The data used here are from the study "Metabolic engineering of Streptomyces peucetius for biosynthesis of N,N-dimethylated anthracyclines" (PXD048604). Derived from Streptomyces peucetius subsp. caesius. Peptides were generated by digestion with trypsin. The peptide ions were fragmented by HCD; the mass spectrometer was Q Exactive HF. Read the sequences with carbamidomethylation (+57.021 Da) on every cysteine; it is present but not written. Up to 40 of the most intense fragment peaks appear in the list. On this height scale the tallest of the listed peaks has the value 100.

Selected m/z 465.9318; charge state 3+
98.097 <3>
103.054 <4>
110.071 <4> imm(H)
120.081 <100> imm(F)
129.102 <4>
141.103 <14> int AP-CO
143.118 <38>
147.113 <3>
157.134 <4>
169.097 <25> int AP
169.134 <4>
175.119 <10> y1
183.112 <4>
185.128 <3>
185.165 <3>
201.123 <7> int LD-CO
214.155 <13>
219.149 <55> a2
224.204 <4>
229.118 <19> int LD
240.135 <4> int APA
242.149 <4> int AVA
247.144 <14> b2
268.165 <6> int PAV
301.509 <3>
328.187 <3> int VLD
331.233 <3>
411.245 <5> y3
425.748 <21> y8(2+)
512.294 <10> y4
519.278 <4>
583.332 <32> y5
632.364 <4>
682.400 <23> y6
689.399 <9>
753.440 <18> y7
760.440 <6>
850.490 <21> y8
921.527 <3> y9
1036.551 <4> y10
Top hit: FVLDAPAVATHVR - confident, 99%
Theoretical neutral mass: 1394.7670 Da
Error: +4.7 ppm
Share of listed intensity explained: 77%
Residues the ladder does not order: F1-V2, H11-V12